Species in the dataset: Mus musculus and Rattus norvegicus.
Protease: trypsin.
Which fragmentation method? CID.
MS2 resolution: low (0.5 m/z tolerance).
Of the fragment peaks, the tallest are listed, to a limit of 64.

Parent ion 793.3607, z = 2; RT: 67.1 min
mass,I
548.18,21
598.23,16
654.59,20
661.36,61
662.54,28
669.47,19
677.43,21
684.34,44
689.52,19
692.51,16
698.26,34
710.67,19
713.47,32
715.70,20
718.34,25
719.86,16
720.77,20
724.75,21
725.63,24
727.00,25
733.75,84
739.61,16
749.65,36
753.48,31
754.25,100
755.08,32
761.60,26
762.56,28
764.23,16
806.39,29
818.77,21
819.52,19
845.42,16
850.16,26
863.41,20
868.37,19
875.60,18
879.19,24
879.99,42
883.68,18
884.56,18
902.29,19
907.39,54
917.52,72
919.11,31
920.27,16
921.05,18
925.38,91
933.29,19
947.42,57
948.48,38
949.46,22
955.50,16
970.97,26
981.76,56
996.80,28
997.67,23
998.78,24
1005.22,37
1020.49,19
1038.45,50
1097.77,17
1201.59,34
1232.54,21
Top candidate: AALEYLGS[+27.9949]FDHYAT 0.85
Modified residues: formylation on S8; Theoretical neutral mass: 1584.7096 Da; Matched intensity: 21%; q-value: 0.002
Peaks accounted for:
b5: 548.18
b6: 661.36
b6 isotope: 662.54
b7: 718.34
y6: 753.48
y7: 868.37
y8: 925.38
y9-H2O: 1020.49
y9: 1038.45
y10: 1201.59
b11: 1232.54